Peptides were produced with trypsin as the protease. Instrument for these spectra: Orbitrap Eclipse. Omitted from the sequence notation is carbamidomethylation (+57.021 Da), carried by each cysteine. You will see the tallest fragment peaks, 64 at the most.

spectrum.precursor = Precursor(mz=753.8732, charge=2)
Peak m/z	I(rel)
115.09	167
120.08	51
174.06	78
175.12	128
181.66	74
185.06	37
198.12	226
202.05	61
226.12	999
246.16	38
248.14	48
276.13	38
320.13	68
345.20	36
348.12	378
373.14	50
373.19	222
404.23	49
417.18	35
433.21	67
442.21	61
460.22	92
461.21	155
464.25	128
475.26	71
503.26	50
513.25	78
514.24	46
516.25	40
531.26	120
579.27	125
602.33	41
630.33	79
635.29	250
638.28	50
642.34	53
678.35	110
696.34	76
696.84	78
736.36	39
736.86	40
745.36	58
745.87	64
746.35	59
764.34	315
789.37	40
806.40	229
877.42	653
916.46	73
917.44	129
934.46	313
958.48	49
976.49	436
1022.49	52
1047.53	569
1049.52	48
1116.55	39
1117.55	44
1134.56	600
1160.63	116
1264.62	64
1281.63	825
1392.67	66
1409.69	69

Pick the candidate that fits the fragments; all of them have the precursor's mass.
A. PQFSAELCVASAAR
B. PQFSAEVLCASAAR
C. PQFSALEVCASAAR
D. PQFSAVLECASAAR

D fits best. Matches among the b and y ions: 13 for A, 14 for B, 14 for C and 17 for D.

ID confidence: 99%
Explained peaks:
- y1, 175.12
- y2, 246.16
- y4, 404.23
- y5, 475.26
- y6, 635.29
- y7, 764.34
- y8, 877.42
- y9, 976.49
- y10, 1047.53
- y11, 1134.56
- y12, 1281.63
- y13, 1409.69
- b2, 226.12
- b3, 373.19
- b4, 460.22
- b5, 531.26
- b6, 630.33
- y9-H2O, 958.48
- y11-H2O, 1116.55
- y13-NH3, 1392.67
- y13-H2O 2+, 696.34
- b4-H2O, 442.21
- b5-H2O, 513.25
- a2, 198.12
- a3, 345.20
- a5, 503.26
- a6, 602.33
- precursor-NH3 2+, 745.36
- internal QF-CO, 248.14
- internal QF, 276.13
- F immonium, 120.08
- y13-H2O 2+ M+1, 696.84
- precursor-NH3 2+ M+1, 745.87